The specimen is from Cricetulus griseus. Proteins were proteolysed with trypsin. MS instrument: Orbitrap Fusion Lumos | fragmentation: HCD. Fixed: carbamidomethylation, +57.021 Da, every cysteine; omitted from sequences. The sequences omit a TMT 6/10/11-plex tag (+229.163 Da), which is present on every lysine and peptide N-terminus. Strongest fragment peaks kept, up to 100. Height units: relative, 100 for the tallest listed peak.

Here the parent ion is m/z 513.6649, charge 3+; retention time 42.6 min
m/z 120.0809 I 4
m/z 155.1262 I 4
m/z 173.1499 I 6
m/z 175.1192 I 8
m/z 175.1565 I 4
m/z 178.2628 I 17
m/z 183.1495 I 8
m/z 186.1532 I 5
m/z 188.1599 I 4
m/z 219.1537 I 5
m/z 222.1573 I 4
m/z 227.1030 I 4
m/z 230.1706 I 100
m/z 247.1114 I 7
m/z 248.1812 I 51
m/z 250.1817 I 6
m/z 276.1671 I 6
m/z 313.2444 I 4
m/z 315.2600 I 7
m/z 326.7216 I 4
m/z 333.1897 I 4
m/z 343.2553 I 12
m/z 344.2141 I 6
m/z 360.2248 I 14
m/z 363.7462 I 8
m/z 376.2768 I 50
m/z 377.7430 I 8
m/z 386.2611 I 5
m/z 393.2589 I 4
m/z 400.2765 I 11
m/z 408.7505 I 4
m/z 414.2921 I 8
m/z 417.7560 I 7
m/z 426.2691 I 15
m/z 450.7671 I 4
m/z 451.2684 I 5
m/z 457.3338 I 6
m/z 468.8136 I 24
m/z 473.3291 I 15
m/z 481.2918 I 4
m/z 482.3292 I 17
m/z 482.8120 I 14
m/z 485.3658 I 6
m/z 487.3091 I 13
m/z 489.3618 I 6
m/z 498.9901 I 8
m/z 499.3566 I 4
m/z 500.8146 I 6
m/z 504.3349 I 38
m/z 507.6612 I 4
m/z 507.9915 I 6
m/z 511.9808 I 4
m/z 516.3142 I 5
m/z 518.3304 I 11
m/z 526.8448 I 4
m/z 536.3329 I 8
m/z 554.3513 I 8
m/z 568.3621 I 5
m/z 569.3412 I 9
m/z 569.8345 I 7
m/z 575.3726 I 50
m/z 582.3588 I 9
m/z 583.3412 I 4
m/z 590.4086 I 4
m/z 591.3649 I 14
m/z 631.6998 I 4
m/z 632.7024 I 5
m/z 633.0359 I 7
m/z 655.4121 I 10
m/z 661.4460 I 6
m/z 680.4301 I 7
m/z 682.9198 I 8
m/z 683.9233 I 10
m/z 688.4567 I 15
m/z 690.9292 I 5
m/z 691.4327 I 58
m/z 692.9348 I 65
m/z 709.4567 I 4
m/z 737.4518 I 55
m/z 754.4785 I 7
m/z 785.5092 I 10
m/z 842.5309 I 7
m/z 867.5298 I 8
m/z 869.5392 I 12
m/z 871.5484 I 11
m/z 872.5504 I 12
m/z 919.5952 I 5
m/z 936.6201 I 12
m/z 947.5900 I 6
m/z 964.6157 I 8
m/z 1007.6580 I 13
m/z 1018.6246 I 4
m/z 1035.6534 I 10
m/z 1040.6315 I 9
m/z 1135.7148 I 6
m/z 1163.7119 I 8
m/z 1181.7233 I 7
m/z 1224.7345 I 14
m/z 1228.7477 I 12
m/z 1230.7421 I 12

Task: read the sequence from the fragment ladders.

The precursor's neutral mass is 1537.973 Da, given m/z 513.6649 and charge 3+.

y ions: C-terminus first, starting mass water plus a proton (19.018):
y1 376.2768: +357.2590 = K(+229.16)
y2 504.3349: +128.0581 = Q
y3 575.3726: +71.0377 = A
y4 688.4567: +113.0841 = L/I
y5 785.5092: +97.0525 = P
y6 842.5309: +57.0217 = G
y8 1040.6315: +198.1006 = possibly P + T
Difference between MH+ and the last y ion: 498.35 = possibly L/I + R, after taking off the terminal +229.16

Series: b; read from: N-terminus; start: a proton (1.007):
b1 343.2553: +342.2480 = L/I with the terminal +229.16
b2 499.3566: +156.1013 = R
b ion 754.4785: +255.1219 = a stretch of undetermined residues
b ion 964.6157: +210.1372 = possibly L/I + P
b ion 1035.6534: +71.0377 = A
b ion 1163.7119: +128.0585 = Q
Final b -> MH+ less water: 357.26 = K(+229.16)

The steps fix LR{198.1006}GPLAQK, where a mass stands for residues that they leave open. Each L may be isoleucine.

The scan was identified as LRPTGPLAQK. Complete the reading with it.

Gap 198.1006 -> PT (198.100)
The peptide's calculated mass is 1537.971 Da.

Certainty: high
Fragment matches: 230.1706 -> whole tag | 250.1817 -> b2(2+) | 315.2600 -> a1 | 343.2553 -> b1 | 376.2768 -> y1 | 377.7430 -> b5(2+) | 393.2589 -> y5(2+) | 417.7560 -> b6-NH3(2+) | 426.2691 -> b6(2+) | 482.3292 -> b2-NH3 | 482.8120 -> b7(2+) | 487.3091 -> y2-NH3 | 499.3566 -> b2 | 504.3349 -> y2 | 507.6612 -> parent-H2O(3+) | 507.9915 -> parent-NH3(3+) | 518.3304 -> b8(2+) | 575.3726 -> y3 | 582.3588 -> b9(2+) | 680.4301 -> b4-NH3 | 688.4567 -> y4 | 737.4518 -> b5-NH3 | 754.4785 -> b5 | 785.5092 -> y5 | 842.5309 -> y6 | 936.6201 -> a7 | 947.5900 -> b7-NH3 | 964.6157 -> b7 | 1007.6580 -> a8 | 1018.6246 -> b8-NH3 | 1035.6534 -> b8 | 1040.6315 -> y8 | 1135.7148 -> a9 | 1163.7119 -> b9